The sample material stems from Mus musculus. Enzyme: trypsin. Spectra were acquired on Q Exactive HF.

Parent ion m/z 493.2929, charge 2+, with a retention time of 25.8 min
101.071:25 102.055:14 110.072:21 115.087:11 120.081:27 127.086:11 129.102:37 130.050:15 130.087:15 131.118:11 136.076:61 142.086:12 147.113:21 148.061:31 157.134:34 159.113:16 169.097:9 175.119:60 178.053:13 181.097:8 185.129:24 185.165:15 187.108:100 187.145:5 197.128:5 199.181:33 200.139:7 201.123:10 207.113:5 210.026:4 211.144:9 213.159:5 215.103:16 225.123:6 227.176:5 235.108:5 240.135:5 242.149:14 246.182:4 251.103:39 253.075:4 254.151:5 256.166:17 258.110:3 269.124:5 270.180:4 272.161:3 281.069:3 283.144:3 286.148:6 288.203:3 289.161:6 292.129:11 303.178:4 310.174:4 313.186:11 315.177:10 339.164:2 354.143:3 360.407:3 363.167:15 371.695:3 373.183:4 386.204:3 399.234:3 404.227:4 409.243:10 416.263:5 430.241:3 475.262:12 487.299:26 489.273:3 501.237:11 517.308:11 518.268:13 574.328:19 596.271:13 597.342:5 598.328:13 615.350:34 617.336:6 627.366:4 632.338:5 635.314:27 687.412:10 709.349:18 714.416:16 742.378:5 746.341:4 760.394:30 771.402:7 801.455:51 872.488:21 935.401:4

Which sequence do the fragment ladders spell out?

The precursor ion at m/z 493.2929 carries charge 2+, so its neutral mass is 984.571 Da.

y series, read from the C-terminus, beginning at water plus a proton (19.018):
y1 175.119: +156.101 = R
y2 303.178: +128.059 = Q
y3 416.263: +113.085 = L/I
y4 487.299: +71.036 = A
y? 801.455: +314.156 = possibly K + W, or Q + W (order not shown)
y? 872.488: +71.033 = A
Beyond the last y ion, up to the whole peptide (MH+): 113.09 = L/I

b series, read from the N-terminus, beginning at a proton (1.007):
b2 185.129: +184.122 = possibly A + L/I (order not shown)
b3 272.161: +87.032 = S

b 272.161 plus y 487.299 differs from the neutral mass plus two protons by 227.13 = possibly A + R, or L/I + N, or Q + V (order not shown)

Together the steps give LAS<227.13>ALQR, with each open stretch written as its mass. Read L as L or I.

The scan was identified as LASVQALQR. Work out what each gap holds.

227.13 = VQ (calculated 227.127)
Calculated mass 984.572 Da; observed 984.571 Da.

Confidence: 99%
Annotated peaks:
175.119,y1
303.178,y2
416.263,y3
487.299,y4
801.455,y7
872.488,y8
185.129,b2
272.161,b3
286.148,y2-NH3
399.234,y3-NH3
598.328,y5-NH3
254.151,b3-H2O
157.134,a2
313.186,int. QAL
386.204,int. ASVQ
101.071,imm. Q